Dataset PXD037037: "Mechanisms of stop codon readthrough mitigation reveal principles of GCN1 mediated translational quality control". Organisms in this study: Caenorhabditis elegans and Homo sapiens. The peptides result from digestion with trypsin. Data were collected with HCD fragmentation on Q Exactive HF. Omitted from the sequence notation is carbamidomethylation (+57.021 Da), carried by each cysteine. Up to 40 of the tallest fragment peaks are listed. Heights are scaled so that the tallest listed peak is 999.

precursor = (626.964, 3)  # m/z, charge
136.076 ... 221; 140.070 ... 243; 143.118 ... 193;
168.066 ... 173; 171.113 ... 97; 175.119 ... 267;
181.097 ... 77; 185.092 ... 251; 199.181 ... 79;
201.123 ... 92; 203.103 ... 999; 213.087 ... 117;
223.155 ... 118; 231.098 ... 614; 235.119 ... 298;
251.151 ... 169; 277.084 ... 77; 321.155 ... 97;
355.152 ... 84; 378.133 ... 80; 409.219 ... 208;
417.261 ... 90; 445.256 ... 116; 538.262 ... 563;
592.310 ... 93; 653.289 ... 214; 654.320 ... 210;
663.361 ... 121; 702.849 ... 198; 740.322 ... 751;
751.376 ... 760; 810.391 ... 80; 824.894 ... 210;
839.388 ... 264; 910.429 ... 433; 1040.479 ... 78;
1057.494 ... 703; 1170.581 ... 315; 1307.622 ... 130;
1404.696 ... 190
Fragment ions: imm. Y (136.076), int AV-CO (143.118), int AV (171.113), y1 (175.119), a2 (203.103), b2-H2O (213.087), int HL-CO (223.155), b2 (231.098), int PH (235.119), int HL (251.151), int EM[Oxidation] (277.084), y2-NH3 (321.155), b6^2 (355.152), b3 (378.133), y3 (409.219), int PPHL (445.256), y4 (538.262), y5 (653.289), y11^2 (654.320), int PPHLFA (663.361), y12^2 (702.849), y6 (740.322), y13^2 (751.376), y14^2 (824.894), y7 (839.388), y8 (910.429), b9 (1040.479), y9 (1057.494), y10 (1170.581), y12 (1404.696)
Candidate: TEM[Oxidation]PPHLFAVSDEAYR
Reliability: firm, 99%
Mods: oxidation on M3
Calculated mass: 1877.8618 Da
Bond coverage: 13 of 15